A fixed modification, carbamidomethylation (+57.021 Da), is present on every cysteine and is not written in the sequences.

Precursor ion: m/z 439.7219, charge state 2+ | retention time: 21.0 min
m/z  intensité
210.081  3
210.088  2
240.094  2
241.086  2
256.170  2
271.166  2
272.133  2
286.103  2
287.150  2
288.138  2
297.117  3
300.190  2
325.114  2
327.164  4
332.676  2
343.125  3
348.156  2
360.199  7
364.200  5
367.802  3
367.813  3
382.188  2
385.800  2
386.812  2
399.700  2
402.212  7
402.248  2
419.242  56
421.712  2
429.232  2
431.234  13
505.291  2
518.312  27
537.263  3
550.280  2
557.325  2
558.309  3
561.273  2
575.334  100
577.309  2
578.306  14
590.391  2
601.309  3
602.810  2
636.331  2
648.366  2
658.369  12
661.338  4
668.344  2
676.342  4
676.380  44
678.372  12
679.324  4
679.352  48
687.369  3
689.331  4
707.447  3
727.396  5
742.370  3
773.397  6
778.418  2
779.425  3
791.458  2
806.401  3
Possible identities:
1) DSTGVMIR: 0.99
Mods: none
Formula: C35H63N11O13S
Theoretical neutral mass: 877.4328 Da
Share of listed intensity explained: 54%
Backbone bonds with an ion: 4 of 7
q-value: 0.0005
Measured neutral mass: 877.429 Da
Marked peaks: 419.242: y3, 518.312: y4, 575.334: y5, 676.380: y6, 402.212: y3-NH3, 558.309: y5-NH3, 658.369: y6-H2O, 286.103: b3-H2O, 343.125: b4-H2O, 288.138: int GVM

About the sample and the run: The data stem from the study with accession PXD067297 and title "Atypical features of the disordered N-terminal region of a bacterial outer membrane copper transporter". Species of origin: Caulobacter vibrioides NA1000. Experimental condition: strain: NA1000; medium: PYE. Protein cleavage by trypsin. Instrument = timsTOF Pro.